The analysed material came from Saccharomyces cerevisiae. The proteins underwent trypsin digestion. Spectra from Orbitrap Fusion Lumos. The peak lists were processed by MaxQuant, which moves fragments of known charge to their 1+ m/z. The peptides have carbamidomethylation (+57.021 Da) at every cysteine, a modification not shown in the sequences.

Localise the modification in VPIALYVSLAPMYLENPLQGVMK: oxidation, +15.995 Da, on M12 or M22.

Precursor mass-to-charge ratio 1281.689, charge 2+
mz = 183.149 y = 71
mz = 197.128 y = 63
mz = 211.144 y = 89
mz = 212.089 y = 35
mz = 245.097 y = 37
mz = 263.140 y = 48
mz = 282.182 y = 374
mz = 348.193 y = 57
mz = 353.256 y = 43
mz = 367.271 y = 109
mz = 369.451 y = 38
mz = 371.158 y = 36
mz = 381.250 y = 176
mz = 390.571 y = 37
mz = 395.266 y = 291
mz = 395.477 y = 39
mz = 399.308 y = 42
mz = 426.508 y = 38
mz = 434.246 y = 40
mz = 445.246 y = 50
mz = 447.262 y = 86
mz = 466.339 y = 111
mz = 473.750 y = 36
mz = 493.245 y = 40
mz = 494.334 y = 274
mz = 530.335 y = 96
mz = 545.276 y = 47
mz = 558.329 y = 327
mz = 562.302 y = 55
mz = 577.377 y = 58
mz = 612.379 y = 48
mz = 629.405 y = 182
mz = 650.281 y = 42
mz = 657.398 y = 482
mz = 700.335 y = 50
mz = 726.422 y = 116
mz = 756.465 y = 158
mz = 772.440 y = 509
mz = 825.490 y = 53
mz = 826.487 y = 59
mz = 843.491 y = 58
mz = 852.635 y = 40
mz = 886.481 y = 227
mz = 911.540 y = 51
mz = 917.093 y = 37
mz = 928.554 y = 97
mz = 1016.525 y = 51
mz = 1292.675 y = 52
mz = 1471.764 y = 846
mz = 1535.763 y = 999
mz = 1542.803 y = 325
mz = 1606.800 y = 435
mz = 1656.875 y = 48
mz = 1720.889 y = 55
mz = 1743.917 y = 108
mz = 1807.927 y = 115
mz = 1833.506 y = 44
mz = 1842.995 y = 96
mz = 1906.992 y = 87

The site turns out to be M12: VPIALYVSLAPM(ox)YLENPLQGVMK. The modification must be on M12, not on M22, to fit y5 at 562.302, y7 at 772.440 and y8 at 886.481.

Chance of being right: 99%
Fragment annotation: 434.246 -> y4, 562.302 -> y5, 772.440 -> y7, 886.481 -> y8, 1535.763 -> y13, 1606.800 -> y14, 197.128 -> b2, 381.250 -> b4, 494.334 -> b5, 657.398 -> b6, 756.465 -> b7, 843.491 -> b8, 545.276 -> y5-NH3, 1471.764 -> y13-CH4SO, 1542.803 -> y14-CH4SO, 825.490 -> b8-H2O, 353.256 -> a4, 466.339 -> a5, 629.405 -> a6, 183.149 -> int. PI-CO, 211.144 -> int. PI, 245.097 -> int. PM(ox), 263.140 -> int. YV, 282.182 -> int. PIA, 348.193 -> int. ALY, 395.266 -> int. PIAL, 447.262 -> int. ALYV, 558.329 -> int. PIALY